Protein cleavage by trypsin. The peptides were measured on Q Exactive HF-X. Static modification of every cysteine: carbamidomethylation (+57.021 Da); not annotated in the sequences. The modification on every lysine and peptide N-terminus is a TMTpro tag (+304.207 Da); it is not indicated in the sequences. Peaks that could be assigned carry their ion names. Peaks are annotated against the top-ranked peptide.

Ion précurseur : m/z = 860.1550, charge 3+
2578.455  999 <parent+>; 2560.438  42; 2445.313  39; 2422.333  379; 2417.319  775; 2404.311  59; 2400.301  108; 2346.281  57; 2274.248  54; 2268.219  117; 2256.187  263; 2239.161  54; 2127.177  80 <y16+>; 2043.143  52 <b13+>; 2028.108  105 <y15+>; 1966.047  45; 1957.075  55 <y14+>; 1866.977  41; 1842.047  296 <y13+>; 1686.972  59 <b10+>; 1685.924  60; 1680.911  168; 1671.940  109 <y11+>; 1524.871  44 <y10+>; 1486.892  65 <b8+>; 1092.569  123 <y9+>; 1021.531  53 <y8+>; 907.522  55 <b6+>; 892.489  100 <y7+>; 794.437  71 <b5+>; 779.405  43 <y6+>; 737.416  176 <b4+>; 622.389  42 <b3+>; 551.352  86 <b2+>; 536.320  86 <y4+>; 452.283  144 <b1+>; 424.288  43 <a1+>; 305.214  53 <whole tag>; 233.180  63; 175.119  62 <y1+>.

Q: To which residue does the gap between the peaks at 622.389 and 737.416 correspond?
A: Peak-to-peak difference 115.027; matches aspartate (D), residue mass 115.027.

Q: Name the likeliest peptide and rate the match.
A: FVADGIFKAELNEFLTR
Conf.: 99%

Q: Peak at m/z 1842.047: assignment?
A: m/z 1842.047 represents y13+, namely the last 13 residues (GIFKAELNEFLTR), charge 1+.

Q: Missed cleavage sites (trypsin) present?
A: Uncut after K8; total 1.